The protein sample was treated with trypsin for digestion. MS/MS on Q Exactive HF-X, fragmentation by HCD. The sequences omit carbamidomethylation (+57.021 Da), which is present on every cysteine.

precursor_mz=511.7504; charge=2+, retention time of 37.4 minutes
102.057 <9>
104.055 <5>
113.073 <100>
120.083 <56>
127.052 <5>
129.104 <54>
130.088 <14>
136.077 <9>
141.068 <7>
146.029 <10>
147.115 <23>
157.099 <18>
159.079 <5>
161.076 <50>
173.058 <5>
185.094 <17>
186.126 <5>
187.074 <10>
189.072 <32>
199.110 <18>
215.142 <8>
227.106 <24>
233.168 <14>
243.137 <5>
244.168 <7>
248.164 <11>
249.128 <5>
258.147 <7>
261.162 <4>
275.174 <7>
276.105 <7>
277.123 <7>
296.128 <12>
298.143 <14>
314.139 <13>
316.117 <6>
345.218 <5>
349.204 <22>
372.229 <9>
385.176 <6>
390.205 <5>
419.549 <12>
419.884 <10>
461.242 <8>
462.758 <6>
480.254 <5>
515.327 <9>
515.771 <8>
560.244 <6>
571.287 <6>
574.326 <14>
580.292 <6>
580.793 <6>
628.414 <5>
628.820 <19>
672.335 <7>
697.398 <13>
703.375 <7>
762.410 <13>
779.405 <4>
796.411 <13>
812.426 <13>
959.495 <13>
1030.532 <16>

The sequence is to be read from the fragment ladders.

The precursor ion (m/z 511.7504, charge 2+) has a neutral mass of 1021.486 Da.

The y ladder begins at 19.018 (water plus a proton) and is read from the C-terminus:
y1 147.115: +128.097 = K
y2 275.174: +128.059 = Q
y3 390.205: +115.031 = D
y4 461.242: +71.037 = A
y5 574.326: +113.084 = L/I
y6 703.375: +129.049 = E
Taking the last y ion from MH+ leaves 319.12 = a gap (residues unknown)

What the steps support is [319.12]ELADQK; they leave the rest open. I and L are not distinguished.

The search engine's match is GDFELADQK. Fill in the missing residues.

319.12: GDF, 319.117 by calculation
Total: 1021.472 Da calculated, 1021.486 Da from the precursor.

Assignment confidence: secure
Identified fragments: 102.06 (imm E), 120.08 (imm F), 129.10 (y1-H2O), 130.09 (y1-NH3), 147.12 (y1), 173.06 (b2), 258.15 (y2-NH3), 275.17 (y2), 390.21 (y3), 461.24 (y4), 574.33 (y5), 703.38 (y6)
Probable co-eluting peptide: GMSPEAFDGKYTTK, charge 3, m/z 511.25; its peaks: 189.07 (b2), 248.16 (y2), 276.11 (b3), 697.40 (y6), 812.43 (y7), 959.50 (y8), 1030.53 (y9)